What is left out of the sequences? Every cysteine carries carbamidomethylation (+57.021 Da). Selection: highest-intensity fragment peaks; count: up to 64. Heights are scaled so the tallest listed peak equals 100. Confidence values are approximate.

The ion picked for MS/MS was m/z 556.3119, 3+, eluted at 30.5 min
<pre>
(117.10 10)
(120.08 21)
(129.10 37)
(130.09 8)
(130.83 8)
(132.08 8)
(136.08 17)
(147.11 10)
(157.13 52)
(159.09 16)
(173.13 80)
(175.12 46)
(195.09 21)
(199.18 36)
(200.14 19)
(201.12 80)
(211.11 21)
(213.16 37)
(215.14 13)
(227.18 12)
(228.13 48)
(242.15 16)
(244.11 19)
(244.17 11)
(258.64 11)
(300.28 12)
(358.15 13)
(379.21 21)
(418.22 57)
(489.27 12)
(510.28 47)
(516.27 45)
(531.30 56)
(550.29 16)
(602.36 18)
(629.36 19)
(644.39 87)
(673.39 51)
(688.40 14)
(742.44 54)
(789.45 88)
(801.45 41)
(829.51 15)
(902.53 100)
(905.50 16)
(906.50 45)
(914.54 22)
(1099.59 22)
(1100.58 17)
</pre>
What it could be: {"VQNLLGHYLIHGFR": "99%"}
Calculated mass: 1665.9103 Da
Precursor mass error: +2.1 ppm
Matched intensity: 24%
Protein match: tRNA (34-2'-O)-methyltransferase regulator WDR6 (WDR6, Q9NNW5)
Neutral mass: 1665.914 Da
Marked peaks: imm F (120.08); imm Y (136.08); y1 (175.12); a2 (200.14); b2-NH3 (211.11); b2 (228.13); y4++ (258.64); y3 (379.21); y4 (516.27); y9++ (550.29); y5 (629.36); y6 (742.44); y7 (905.50); y9 (1099.59)

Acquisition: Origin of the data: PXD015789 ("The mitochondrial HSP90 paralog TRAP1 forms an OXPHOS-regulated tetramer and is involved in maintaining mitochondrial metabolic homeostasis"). Source species: Homo sapiens. Sample conditions: strain: HEK293T; material: mitochondrial lysate pull-down; treatment: bait: TRAP1 ΔStrap (hyperactive ATPase). Peptides were produced with trypsin as the protease. Instrument: Q Exactive; fragmentation: HCD.